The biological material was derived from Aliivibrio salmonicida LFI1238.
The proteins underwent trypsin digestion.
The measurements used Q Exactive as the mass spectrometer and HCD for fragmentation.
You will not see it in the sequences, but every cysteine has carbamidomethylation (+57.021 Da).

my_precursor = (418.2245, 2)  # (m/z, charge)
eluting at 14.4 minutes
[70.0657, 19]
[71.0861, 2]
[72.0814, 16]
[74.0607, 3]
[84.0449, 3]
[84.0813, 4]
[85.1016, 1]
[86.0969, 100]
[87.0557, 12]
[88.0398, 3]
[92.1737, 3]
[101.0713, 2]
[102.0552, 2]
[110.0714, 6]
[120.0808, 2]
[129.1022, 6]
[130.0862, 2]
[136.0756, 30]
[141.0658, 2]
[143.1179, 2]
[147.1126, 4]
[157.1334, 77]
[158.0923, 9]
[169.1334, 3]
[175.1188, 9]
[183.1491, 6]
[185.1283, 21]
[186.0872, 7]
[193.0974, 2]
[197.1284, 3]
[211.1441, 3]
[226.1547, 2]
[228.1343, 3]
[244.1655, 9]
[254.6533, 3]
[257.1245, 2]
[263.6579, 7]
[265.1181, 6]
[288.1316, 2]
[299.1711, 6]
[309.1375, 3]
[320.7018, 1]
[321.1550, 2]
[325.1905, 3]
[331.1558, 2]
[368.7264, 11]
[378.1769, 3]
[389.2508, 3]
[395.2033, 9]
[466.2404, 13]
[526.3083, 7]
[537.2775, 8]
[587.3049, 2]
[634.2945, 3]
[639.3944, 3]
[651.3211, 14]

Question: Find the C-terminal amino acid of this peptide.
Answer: R, that is, arginine.

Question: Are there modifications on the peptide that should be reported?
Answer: No reportable modification.

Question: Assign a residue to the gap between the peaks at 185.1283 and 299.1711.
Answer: Gap 114.0428: asparagine (N), residue mass 114.0429.

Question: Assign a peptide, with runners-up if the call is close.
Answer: ALNAAGYR
Certainty: confident, 99%

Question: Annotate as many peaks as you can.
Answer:
mz,ion
175.1188,y1
395.2033,y3
466.2404,y4
537.2775,y5
651.3211,y6
185.1283,b2
299.1711,b3
158.0923,y1-NH3
321.1550,y2-NH3
378.1769,y3-NH3
634.2945,y6-NH3
157.1334,a2
186.0872,internal NA
228.1343,internal LN
257.1245,internal NAA
86.0969,immonium L/I
87.0557,immonium N
136.0756,immonium Y

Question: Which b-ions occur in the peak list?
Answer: b2 and b3.